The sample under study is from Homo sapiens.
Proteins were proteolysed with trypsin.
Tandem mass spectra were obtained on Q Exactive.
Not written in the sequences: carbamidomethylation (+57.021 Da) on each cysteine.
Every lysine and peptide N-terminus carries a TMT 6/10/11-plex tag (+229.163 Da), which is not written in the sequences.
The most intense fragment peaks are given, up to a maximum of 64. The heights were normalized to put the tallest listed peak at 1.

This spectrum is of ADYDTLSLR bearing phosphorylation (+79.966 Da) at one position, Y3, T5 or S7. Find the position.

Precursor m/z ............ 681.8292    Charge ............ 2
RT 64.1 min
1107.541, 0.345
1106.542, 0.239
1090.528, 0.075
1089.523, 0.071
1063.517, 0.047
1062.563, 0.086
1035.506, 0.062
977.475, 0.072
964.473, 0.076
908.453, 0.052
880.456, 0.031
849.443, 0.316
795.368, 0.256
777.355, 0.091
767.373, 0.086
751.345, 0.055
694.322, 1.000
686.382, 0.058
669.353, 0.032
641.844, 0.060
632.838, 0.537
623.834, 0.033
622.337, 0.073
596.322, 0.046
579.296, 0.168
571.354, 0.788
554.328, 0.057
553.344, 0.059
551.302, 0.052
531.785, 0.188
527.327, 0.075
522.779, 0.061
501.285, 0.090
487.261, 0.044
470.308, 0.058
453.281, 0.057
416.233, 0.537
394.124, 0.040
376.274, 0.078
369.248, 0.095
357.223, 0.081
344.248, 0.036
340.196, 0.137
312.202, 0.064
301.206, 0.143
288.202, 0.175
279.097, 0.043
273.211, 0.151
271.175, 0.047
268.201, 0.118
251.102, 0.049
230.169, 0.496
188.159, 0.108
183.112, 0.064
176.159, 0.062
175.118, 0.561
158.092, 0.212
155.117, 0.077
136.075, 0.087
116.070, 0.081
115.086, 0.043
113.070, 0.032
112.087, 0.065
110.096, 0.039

Ion(s) b(5) at 795.368 and b(6) at 908.453: match for S7, no match for T5. Checked against b(3) at 579.296, b(4) at 694.322 and b(5) at 795.368: S7 fits, no fit for Y3. The answer is S7, corresponding to ADYDTLS[Phospho]LR.

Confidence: confident, 99%
Peak identities:
m/z 694.322: b(4)
m/z 571.354: y(5)-H3PO4
m/z 175.118: y(1)
m/z 416.233: b(2)
m/z 632.838: p-H3PO4++
m/z 230.169: tag ion
m/z 849.443: y(7)-H3PO4
m/z 795.368: b(5)
m/z 158.092: y(1)-NH3
m/z 288.202: y(2)
m/z 579.296: b(3)
m/z 273.211: a(1)
m/z 301.206: b(1)
m/z 777.355: b(5)-H2O
m/z 136.075: Imm-Y
m/z 767.373: a(5)
m/z 357.223: y(3)-H3PO4
m/z 964.473: y(8)-H3PO4
m/z 977.475: b(7)-H3PO4
m/z 112.087: Imm-R-NH3
m/z 686.382: y(6)-H3PO4
m/z 470.308: y(4)-H3PO4
m/z 908.453: b(6)
m/z 551.302: a(3)
m/z 251.102: DY-CO internal
m/z 271.175: y(2)-NH3
m/z 279.097: DY internal
m/z 394.124: DYD internal
m/z 880.456: a(6)